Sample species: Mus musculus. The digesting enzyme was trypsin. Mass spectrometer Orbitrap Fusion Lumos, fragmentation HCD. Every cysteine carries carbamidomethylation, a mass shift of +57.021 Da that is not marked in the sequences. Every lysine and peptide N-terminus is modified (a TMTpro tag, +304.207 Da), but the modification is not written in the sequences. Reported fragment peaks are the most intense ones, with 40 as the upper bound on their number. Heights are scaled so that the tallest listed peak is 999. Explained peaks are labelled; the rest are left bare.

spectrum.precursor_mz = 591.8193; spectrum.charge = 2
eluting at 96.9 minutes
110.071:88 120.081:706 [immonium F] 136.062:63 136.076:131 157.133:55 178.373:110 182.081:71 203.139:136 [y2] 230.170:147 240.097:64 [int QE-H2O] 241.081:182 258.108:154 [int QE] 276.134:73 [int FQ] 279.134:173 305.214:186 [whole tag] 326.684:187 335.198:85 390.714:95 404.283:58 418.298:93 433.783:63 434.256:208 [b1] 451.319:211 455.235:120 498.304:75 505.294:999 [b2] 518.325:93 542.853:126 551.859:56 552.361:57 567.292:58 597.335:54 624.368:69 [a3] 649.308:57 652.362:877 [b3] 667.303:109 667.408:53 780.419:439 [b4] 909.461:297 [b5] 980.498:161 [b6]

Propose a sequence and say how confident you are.
EAFQEALA - 0.99